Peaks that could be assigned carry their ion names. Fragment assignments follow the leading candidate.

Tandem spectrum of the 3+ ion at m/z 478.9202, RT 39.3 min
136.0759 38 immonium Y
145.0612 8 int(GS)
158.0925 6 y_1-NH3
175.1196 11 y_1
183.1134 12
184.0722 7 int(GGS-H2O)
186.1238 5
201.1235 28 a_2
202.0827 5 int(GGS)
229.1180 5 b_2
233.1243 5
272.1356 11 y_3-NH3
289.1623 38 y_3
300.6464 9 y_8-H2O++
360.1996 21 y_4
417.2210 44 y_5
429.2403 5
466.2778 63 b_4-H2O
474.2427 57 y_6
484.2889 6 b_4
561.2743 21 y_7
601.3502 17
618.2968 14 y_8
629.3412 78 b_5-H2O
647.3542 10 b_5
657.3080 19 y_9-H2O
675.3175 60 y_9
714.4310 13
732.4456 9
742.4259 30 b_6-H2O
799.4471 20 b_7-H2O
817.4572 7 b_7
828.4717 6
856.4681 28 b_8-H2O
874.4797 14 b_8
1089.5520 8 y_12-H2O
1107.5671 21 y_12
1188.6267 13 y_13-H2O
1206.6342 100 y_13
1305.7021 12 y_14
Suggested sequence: EVVRYLGGSGGAGGR
Estimated probability: 99%
Molecular formula: C60H99N21O20; Monoisotopic mass: 1433.7375 Da; Error: +0.9 ppm; Intensity explained: 92%; Cleavages seen: 13 of 14; Source protein: Sterile alpha motif domain-containing protein 1 (SAMD1, Q6SPF0); Position in protein: 253-267

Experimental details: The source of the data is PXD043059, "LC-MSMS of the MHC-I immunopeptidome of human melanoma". Sample species: Homo sapiens. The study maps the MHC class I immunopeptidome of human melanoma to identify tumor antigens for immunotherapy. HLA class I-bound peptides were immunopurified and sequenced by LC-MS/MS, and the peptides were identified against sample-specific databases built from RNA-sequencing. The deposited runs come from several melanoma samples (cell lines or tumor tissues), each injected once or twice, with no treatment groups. The sample: extract: MHC class I immunoprecipitated peptides. Digestion enzyme: none used. The mass spectrometer used for acquisition was orbitrap.